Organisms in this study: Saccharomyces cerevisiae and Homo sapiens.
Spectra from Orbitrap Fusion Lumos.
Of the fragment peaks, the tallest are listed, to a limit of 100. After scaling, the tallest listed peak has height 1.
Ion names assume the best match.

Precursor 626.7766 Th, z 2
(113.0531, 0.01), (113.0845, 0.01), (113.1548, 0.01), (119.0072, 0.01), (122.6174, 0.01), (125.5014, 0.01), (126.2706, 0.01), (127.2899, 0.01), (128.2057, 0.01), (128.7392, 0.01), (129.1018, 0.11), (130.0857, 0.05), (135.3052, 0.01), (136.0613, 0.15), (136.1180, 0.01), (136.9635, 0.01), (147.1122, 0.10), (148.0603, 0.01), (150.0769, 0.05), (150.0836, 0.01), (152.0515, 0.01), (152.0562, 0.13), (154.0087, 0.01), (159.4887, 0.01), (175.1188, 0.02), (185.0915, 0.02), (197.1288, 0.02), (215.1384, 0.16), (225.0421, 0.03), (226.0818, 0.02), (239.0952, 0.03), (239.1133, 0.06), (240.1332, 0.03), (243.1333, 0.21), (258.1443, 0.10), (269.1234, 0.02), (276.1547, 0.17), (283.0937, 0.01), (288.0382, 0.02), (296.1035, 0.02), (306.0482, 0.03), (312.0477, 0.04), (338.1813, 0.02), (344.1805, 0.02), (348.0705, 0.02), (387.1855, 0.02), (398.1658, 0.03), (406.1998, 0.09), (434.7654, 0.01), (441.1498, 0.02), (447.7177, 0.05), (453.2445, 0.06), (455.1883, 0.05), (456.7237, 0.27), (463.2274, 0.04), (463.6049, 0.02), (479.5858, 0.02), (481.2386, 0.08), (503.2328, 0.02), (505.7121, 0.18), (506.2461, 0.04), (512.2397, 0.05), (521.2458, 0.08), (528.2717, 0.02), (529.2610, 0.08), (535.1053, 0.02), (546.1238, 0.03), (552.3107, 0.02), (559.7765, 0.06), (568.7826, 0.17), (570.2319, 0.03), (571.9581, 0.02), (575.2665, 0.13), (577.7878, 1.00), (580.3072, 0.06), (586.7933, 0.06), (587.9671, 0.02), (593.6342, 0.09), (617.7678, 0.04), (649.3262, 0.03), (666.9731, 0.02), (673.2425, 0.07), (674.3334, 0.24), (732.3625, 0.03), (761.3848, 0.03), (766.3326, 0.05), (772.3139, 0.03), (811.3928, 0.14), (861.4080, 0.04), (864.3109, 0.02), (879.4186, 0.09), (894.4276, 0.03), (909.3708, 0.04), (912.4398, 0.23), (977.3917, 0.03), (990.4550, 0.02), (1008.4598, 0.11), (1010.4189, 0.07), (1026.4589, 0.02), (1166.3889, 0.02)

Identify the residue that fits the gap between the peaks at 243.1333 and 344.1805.
That is a gap of 101.0472, so it matches threonine (T) (residue mass 101.0477).

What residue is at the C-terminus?
That is lysine (K).

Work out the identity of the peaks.
mz,ion
147.1122,y1
276.1547,y2
506.2461,y4
673.2425,y5
772.3139,y6
909.3708,y7
455.1883,y7++
1010.4189,y8
505.7121,y8++
570.2319,y9++
243.1333,b2
344.1805,b3
481.2386,b4
580.3072,b5
977.3917,b8
129.1018,y1-H2O
130.0857,y1-NH3
258.1443,y2-H2O
387.1855,y3-H2O
575.2665,y5-H3PO4
674.3334,y6-H3PO4
811.3928,y7-H3PO4
406.1998,y7-H3PO4++
912.4398,y8-H3PO4
456.7237,y8-H3PO4++
521.2458,y9-H3PO4++
463.2274,b4-H2O
649.3262,b6-H3PO4
879.4186,b8-H3PO4
1008.4598,b9-H3PO4
215.1384,a2
453.2445,a4
552.3107,a5
577.7878,p-H3PO4++
617.7678,p-H2O++
239.1133,internal TH
338.1813,internal THV

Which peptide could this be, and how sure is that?
LETHVS(+79.97)TEEK, 95%

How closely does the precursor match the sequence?
The deviation from the calculated m/z of 626.7765 is +0.2 ppm.